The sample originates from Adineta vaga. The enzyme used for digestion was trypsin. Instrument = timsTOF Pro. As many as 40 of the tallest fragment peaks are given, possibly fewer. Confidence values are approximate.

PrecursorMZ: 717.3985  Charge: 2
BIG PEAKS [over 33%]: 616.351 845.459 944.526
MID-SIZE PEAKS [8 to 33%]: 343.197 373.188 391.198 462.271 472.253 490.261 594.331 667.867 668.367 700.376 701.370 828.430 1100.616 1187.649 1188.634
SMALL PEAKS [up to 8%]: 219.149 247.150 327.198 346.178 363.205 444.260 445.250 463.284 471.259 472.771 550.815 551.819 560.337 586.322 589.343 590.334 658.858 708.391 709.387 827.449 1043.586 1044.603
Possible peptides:
1. VFSGVVQTGQK[Carbamidomethyl]AR 70%
Assigned peaks:
a2 219.149
internal SGVV 343.197
a4 363.205
b4-H2O 373.188
b4 391.198
a5 462.271
b5-H2O 472.253
y8++ 472.771
b5 490.261
y10++ 550.815
b6 589.343
y11++ 594.331
y5 616.351
y12-H2O++ 658.858
y12++ 667.867
y12++ iso1 668.367
b7-NH3 700.376
precursor-H2O++ 708.391
y7-H2O 827.449
y7-NH3 828.430
y7 845.459
y8 944.526
y9 1043.586
y10 1100.616
y11 1187.649
b11 1188.634